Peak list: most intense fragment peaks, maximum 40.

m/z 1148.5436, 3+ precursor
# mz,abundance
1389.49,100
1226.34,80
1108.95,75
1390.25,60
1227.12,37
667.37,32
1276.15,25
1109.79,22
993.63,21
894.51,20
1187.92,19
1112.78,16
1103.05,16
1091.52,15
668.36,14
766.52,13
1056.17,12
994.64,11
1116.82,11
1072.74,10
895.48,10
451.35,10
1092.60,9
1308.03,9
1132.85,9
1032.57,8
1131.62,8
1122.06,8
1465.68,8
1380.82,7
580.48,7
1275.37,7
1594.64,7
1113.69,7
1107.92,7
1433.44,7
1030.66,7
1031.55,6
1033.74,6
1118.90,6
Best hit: [TMTpro]-GAEEEEEEEEEEEEELQVVQVSEK[TMTpro]
Confidence: 0.90
PTMs: a TMTpro tag on the N-terminus and a TMTpro tag on K24
Calculated mass: 3442.6132 Da
Bond coverage: 11 of 23
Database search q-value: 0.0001
Protein's organism: Homo sapiens
Measured neutral mass: 3442.609 Da
Fragment ions: 451.35 is y1, 580.48 is y2, 667.37 is y3, 668.36 is y3 isotope, 766.52 is y4, 894.51 is y5, 895.48 is y5 isotope, 993.63 is y6, 994.64 is y6 isotope, 1056.17 is b15^2+, 1112.78 is b16^2+, 1118.90 is y16^2+, 1226.34 is b18^2+, 1275.37 is b19^2+, 1389.49 is b21^2+, 1465.68 is b10, 1594.64 is b11

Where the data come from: The biological material was derived from Homo sapiens. Recorded for this sample: strain: HEK293T; material: cultured cells; extract: AHA-labelled newly synthesized proteins, streptavidin enrichment. Proteins were subjected to digestion with trypsin. Instrument and fragmentation method: Orbitrap Fusion Lumos, CID. The fragment scans are low resolution (about ±0.5 m/z).